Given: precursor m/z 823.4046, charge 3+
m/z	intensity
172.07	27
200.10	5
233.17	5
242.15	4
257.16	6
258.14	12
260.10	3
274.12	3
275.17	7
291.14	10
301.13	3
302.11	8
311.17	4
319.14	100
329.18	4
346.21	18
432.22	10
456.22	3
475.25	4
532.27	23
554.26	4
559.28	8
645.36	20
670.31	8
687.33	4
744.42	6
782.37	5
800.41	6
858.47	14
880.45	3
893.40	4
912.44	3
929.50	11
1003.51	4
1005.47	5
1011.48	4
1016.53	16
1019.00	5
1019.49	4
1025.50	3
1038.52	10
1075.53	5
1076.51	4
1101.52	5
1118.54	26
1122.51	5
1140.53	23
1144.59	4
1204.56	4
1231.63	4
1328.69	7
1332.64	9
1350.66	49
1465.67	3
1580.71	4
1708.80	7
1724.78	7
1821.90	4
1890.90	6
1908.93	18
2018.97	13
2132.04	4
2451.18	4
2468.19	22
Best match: NGFIQSLKDDPSQSANVLGEAQK and a sodium ion in place of a proton (+21.982 Da), position not fixed by the fragments (confidence 0.90)
Explained peaks: y2+ at 275.17 | y3+ at 346.21 | y4+ at 475.25 | y5+ at 532.27 | y6+ at 645.36 | y7+ at 744.42 | y8+ at 858.47 | y9+ at 929.50 | y10+ at 1016.53 | y11+ at 1144.59 | y12+ at 1231.63 | y13+ at 1328.69 | y15+ at 1580.71 | y16+ at 1708.80 | y17+ at 1821.90 | y18+ at 1908.93 | y19++ at 1019.00 | y20++ at 1075.53 | b2+ at 172.07 | b3+ at 319.14 | b4+ at 432.22 | b9+ at 1003.51 | b10+ at 1140.53 | b16+ at 1724.78 | b17++ at 912.44 | y2-H2O+ at 257.16 | y2-NH3+ at 258.14 | y3-NH3+ at 329.18 | y18-H2O+ at 1890.90 | y19-H2O+ at 2018.97 | y20-H2O+ at 2132.04 | b3-H2O+ at 301.13 | b3-NH3+ at 302.11 | b10-H2O+ at 1122.51 | a3+ at 291.14 | p+ at 2468.19 | int. AQ at 200.10 | int. IQ at 242.15

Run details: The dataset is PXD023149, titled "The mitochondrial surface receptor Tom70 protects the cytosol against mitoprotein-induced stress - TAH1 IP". Organism(s): Saccharomyces cerevisiae. Conditions of this sample: material: cell lysate; extract: GFP-Trap immunoprecipitate. Proteins were cut into peptides with trypsin. Instrument used: Q Exactive HF. The software merged each recognised isotope cluster into one peak at charge 1.